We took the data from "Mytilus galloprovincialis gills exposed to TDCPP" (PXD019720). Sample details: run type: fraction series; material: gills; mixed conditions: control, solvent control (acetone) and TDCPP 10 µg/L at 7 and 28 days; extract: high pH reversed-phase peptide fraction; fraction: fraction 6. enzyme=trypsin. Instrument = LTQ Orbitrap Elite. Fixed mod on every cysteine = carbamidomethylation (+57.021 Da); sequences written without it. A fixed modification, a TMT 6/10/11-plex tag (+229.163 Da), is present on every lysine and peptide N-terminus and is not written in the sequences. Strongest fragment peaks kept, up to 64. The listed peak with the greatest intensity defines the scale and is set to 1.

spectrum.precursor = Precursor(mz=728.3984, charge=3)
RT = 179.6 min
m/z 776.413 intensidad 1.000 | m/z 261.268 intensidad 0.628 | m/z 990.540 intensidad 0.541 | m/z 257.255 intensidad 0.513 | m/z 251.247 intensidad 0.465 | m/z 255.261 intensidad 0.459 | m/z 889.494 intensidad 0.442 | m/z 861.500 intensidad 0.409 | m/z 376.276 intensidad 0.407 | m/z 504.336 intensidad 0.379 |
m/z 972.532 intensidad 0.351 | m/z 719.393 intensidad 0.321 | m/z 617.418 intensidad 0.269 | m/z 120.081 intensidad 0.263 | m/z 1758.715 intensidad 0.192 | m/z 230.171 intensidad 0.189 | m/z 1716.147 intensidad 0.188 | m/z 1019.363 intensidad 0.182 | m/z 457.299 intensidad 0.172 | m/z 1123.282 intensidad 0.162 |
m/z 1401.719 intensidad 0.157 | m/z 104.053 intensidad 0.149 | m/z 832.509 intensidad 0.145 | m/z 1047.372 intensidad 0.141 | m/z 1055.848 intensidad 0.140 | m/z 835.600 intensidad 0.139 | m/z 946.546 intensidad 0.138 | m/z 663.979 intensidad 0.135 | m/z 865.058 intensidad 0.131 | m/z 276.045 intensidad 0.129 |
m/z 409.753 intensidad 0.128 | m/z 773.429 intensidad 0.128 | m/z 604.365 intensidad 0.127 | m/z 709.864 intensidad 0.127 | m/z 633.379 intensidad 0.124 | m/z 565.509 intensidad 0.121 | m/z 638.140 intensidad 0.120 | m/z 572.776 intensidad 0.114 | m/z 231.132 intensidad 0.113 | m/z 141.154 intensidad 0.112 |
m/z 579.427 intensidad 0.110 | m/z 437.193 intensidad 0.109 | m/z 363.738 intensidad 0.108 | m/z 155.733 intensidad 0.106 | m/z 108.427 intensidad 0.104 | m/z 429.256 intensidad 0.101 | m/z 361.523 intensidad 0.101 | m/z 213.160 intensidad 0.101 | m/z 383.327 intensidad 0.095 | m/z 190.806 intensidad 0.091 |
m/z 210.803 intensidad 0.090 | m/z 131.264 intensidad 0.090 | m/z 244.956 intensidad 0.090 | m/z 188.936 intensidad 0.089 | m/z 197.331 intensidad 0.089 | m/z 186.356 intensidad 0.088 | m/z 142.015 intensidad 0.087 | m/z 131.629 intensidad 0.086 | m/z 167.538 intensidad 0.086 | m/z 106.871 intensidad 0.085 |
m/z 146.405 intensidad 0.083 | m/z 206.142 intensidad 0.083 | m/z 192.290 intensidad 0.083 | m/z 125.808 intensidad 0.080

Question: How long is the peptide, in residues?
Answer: Its length is 15 residues.

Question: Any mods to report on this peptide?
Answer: No, none.

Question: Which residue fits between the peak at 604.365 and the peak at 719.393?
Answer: Delta = 115.028; match: aspartate (D) (residue mass 115.027).

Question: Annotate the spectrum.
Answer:
  376.276 y1 +K
  504.336 y2 +Q
  617.418 y3 +L
  832.509 y5 +SQ
  457.299 b2 +NL
  604.365 b3 +F
  719.393 b4 +D
  776.413 b5 +G
  889.494 b6 +L
  990.540 b7 +T
  972.532 b7-H2O
  861.500 a6
  104.053 imm M
  120.081 imm F
  230.171 cleaved tag

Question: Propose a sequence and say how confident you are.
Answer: NLFDGLTMTESQLQK
Conf.: secure